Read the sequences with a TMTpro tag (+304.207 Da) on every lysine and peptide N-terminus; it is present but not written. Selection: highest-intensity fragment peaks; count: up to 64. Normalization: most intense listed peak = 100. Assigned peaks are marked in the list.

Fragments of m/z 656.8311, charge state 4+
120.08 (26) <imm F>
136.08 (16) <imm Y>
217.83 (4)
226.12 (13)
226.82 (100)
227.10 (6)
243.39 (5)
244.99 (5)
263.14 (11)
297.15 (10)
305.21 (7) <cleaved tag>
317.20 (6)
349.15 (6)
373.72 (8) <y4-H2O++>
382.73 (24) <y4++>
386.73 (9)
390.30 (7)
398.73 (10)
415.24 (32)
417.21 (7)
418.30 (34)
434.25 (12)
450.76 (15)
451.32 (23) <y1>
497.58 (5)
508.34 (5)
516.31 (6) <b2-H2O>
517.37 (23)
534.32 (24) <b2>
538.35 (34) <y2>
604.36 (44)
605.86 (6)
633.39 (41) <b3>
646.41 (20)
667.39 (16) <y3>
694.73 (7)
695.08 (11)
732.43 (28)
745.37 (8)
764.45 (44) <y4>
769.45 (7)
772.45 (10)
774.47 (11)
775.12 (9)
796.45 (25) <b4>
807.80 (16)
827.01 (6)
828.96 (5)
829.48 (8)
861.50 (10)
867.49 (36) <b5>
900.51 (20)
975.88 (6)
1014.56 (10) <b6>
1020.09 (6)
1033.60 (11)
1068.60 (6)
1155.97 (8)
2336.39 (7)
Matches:
#1 QTVYAFLGDGEMDEPESK, probability 99%
PTMs: only the fixed ones
Molecular formula: C103[13C]14H180N22[15N]4O39S
Theoretical neutral mass: 2623.2973 Da
Precursor mass error: -0.8 ppm
Matched intensity: 36%
Order not shown by the fragments: Q1-T2, L7-E14

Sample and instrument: Protein digestion was performed with trypsin. Spectra from Orbitrap Fusion Lumos.